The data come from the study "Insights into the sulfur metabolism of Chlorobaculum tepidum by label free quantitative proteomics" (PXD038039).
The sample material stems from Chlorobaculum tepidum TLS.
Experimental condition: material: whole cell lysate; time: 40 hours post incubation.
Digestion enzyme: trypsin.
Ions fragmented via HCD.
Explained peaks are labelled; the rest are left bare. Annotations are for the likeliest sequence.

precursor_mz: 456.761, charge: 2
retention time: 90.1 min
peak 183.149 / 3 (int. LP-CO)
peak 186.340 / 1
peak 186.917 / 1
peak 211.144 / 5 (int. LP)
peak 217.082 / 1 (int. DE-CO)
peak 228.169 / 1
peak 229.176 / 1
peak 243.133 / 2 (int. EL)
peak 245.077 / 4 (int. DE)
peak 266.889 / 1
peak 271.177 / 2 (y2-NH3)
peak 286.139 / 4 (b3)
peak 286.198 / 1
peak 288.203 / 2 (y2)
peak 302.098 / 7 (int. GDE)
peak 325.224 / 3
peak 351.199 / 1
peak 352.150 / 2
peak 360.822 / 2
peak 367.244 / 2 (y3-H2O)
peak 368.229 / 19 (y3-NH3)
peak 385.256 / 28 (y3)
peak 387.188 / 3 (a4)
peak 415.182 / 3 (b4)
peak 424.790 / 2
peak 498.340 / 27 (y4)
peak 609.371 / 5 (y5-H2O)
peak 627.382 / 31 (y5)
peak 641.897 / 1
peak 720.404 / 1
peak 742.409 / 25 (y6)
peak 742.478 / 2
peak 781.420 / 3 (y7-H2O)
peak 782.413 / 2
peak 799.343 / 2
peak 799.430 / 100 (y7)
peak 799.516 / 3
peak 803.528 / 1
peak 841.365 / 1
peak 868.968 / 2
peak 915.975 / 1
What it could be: {"IGDELPLR": 0.99}
Modified residues: none; Chemical formula: C40H69N11O13; Calculated monoisotopic mass: 911.5076 Da; Explained intensity: 89%; Organism: Chlorobaculum tepidum; Residues the ladder does not order: L7-R8